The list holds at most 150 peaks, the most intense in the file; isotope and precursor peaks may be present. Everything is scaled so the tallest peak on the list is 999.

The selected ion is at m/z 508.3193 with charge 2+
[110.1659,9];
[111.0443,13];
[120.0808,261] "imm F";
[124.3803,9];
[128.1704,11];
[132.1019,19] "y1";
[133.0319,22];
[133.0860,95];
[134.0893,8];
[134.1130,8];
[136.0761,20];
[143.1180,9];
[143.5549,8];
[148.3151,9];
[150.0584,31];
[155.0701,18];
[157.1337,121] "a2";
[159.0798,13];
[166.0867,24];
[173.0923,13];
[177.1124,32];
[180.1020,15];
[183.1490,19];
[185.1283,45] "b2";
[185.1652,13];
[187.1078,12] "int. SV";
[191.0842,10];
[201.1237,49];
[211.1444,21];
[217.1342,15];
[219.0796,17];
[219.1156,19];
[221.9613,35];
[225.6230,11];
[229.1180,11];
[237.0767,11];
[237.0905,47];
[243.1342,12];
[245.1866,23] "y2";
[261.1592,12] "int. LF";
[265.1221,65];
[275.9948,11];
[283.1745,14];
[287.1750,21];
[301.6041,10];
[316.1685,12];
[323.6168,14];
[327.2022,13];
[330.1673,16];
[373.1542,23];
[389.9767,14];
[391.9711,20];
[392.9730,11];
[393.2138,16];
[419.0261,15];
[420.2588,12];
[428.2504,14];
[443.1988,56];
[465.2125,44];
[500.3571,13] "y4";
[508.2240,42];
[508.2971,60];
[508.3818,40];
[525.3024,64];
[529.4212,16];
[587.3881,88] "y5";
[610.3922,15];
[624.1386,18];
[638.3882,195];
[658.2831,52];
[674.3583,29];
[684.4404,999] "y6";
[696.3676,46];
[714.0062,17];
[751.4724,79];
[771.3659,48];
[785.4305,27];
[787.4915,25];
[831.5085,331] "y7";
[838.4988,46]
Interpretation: ALFPSVRIL - 0.99
Mods: none; Molecular formula: C49H82N12O11; Error: +1.4 ppm; Intensity explained: 51%; Cleavages seen: 6 of 8; Source protein: Polypeptide N-acetylgalactosaminyltransferase 10 (GALNT10, Q86SR1); Precursor neutral mass: 1014.624 Da; Residues the ladder does not order: A1-L2, V6-R7

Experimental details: Sample species: Homo sapiens. Recorded for this sample: material: primary tumor tissue (colon); clinical group: colorectal adenocarcinoma; extract: HLA class I peptides (W6/32 immunoprecipitation). Peptides analyzed as is, no protease digest. The instrument was Orbitrap Ascend.